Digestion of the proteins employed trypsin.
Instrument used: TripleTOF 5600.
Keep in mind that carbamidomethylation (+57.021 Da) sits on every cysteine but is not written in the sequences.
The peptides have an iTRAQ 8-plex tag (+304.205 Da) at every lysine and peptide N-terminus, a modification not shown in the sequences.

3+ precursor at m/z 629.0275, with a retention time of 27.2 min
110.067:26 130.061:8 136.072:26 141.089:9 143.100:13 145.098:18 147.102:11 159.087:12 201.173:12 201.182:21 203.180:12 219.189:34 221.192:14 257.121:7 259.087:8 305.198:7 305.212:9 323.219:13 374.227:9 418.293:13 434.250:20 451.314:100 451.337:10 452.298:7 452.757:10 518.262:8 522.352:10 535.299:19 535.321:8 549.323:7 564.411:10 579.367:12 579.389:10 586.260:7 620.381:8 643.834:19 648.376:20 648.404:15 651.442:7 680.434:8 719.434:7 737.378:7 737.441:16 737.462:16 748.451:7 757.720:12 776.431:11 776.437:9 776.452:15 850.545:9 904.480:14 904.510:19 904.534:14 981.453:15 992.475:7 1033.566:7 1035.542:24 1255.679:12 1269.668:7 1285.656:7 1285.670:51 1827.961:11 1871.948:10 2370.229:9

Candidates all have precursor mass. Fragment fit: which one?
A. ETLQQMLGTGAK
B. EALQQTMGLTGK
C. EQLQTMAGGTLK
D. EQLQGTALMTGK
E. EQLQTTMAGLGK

It's A: ETLQQMLGTGAK. Totals of matched b and y ions: 12 for A, 3 for B, 6 for C, 3 for D and 3 for E.

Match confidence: 0.99
Marked peaks:
intact tag: 305.212
b1: 434.250
y1: 451.314
y2: 522.352
b2: 535.299
y3: 579.367
a3: 620.381
b3: 648.376
y4: 680.434
y5-18: 719.434
y5: 737.441
a4: 748.451
b4: 776.452
y6: 850.545
b5: 904.510
b6: 1035.542